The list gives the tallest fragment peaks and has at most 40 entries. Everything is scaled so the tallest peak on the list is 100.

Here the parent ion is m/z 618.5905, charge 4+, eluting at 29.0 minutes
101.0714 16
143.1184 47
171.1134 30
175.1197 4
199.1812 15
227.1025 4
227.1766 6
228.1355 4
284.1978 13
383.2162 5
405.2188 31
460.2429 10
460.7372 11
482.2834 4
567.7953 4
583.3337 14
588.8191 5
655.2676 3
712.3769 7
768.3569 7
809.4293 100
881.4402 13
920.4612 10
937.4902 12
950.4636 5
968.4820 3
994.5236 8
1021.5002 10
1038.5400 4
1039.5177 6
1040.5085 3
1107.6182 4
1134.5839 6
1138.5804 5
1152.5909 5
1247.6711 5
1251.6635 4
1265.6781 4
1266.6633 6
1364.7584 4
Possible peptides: {"AVIITDSDHVILSAVQPETVAHR": "90%"}
Modifications: none | Theoretical neutral mass: 2470.3180 Da | Precursor error: +6.0 ppm | Explained intensity: 76% | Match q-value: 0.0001
Explained peaks:
175.1197,y1+
383.2162,y3+
482.2834,y4+
583.3337,y5+
712.3769,y6+
809.4293,y7+
405.2188,y7++
937.4902,y8+
171.1134,b2+
284.1978,b3+
1364.7584,b13+
920.4612,y8-NH3+
460.2429,y8-H2O++
460.7372,y8-NH3++
143.1184,a2+
199.1812,internal-II-CO
227.1025,internal-PE
227.1766,internal-II
228.1355,internal-VQ
101.0714,Q immonium

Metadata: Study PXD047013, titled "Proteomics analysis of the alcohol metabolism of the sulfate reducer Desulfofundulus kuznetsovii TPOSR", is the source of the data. The sample was sourced from Desulfofundulus sp. TPOSR. Sample details: strain: TPOSR (DSM 110707); genome: GCF_011393055.1; material: cells; treatment: lactate (20 mM) as electron donor; time: mid-exponential phase. The proteins had been digested by trypsin. Fragment spectra were generated by HCD and measured on Orbitrap Exploris 480.